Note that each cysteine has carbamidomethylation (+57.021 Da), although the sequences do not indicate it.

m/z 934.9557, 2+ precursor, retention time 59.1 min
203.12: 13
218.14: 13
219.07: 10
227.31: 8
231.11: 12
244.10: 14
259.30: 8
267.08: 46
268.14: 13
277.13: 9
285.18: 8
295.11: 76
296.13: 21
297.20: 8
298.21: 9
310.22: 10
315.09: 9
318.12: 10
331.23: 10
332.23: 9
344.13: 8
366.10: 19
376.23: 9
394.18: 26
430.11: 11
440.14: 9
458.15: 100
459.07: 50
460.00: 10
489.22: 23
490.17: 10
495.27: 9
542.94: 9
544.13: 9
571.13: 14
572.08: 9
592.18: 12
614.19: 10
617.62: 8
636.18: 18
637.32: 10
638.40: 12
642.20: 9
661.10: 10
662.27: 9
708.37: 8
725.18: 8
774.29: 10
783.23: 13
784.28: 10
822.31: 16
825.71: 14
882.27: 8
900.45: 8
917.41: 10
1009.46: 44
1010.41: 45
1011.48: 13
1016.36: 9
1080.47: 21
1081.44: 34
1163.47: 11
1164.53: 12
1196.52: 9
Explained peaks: 218.14 [y2 +AK], 331.23 [y3 +I], 489.22 [y5 +GT], 636.18 [y6 +F], 783.23 [y7 +F], 1009.46 [y9 +PE], 1080.47 [y10 +A], 295.11 [b2 +M(+15.99)F], 458.15 [b3 +Y], 571.13 [b4 +L], 642.20 [b5 +A], 277.13 [b2-H2O], 440.14 [b3-H2O], 267.08 [a2], 430.11 [a3], 614.19 [a5 or y11^2+], 490.17 [y5 M+1]
Match: M(+15.99)FYLAM(+15.99)APEFFGTIAK (prob. 0.99)
PTMs: oxidation on M1 and oxidation on M6
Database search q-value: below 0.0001
Protein: Glucose-6-phosphate 1-dehydrogenase (zwf, P54547)
Location: 114-129
Species: Bacillus subtilis
Measured neutral mass: 1867.897 Da

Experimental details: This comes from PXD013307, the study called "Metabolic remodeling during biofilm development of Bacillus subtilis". The biological source of the sample is Bacillus subtilis subsp. subtilis NCIB 3610 = ATCC 6051 = DSM 10. Sample details: strain: NCIB 3610; material: pellicle biofilm cells; time: 28 h. Enzyme: trypsin. The fragments were produced by HCD. Fragments were measured at unit resolution, so match them within 0.5 m/z.